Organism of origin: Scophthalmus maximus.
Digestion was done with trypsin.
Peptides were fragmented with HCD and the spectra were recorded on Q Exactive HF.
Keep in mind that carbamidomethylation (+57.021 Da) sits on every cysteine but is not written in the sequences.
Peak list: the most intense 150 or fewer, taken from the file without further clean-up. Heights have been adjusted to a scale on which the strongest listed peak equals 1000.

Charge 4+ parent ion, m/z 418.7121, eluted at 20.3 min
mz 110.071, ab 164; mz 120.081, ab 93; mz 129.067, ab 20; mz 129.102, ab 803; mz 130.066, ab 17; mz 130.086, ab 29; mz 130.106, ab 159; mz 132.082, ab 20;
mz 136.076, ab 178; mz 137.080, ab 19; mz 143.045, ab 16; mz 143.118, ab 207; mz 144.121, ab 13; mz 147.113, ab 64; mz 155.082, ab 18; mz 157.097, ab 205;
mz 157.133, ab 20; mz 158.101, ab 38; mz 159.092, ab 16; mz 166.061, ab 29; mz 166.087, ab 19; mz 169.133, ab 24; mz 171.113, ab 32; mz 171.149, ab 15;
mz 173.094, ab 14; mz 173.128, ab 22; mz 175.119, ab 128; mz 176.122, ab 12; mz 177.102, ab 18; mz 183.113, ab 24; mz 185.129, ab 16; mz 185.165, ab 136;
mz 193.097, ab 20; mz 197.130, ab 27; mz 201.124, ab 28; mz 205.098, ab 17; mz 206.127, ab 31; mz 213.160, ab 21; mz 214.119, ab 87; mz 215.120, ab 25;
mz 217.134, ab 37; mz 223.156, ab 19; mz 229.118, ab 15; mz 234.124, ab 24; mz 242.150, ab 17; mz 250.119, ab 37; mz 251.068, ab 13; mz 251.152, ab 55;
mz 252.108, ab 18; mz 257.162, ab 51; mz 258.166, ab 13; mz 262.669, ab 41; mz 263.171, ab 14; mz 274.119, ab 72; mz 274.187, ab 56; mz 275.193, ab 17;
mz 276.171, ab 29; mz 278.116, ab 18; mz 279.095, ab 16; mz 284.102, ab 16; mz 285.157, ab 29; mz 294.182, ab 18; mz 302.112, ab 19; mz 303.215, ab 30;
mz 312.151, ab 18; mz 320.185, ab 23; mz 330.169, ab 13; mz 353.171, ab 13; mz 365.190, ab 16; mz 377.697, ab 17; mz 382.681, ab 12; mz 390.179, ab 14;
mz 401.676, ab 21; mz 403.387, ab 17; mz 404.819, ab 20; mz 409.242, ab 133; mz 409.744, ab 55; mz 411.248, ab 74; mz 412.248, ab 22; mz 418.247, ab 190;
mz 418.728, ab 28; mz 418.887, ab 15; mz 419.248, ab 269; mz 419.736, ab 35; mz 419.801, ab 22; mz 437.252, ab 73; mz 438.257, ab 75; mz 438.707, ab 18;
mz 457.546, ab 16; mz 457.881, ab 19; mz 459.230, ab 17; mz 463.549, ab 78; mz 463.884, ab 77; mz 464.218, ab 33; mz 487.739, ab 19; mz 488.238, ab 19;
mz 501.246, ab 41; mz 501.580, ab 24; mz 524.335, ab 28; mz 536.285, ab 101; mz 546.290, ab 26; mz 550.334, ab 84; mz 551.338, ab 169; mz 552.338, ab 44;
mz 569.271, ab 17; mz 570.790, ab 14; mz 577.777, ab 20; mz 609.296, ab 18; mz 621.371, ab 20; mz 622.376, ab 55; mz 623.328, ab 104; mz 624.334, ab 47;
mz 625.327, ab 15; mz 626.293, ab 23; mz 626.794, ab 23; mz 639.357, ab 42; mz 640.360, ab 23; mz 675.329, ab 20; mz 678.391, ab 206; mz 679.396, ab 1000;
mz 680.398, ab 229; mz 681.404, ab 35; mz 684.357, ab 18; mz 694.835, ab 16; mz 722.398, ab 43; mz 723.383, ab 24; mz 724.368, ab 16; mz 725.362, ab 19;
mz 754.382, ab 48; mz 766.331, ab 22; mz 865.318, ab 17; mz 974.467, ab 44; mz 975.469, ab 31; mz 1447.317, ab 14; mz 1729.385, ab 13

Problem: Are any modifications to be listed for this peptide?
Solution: No.

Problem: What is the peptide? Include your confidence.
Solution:
* AVIHNYGYDDLHVR | almost certain

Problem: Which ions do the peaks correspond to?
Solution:
110.071,imm(H)
136.076,imm(Y)
137.080,imm(Y) iso1
143.118,a2
144.121,a2 iso1
171.113,b2
175.119,y1
176.122,y1 iso1
206.127,y3²⁺
257.162,y2-NH3
258.166,y2-NH3 iso1
262.669,y4²⁺
263.171,y4²⁺ iso1
274.187,y2
275.193,y2 iso1
320.185,y5²⁺
377.697,y6²⁺
411.248,y3
412.248,y3 iso1
459.230,y7²⁺
463.549,y11³⁺
463.884,y11³⁺ iso1
464.218,y11³⁺ iso2
487.739,y8²⁺
488.238,y8²⁺ iso1
501.246,y12³⁺
501.580,y12³⁺ iso1
524.335,y4
569.271,y9²⁺
626.293,y10²⁺
626.794,y10²⁺ iso1
639.357,y5
640.360,y5 iso1
754.382,y6
974.467,y8
975.469,y8 iso1
Probably co-isolated: GVGALYVR [z=2] - b2 157.097, b3 214.119, b4 285.157, y3 437.252, y4 550.334, y5 621.371, y6 678.391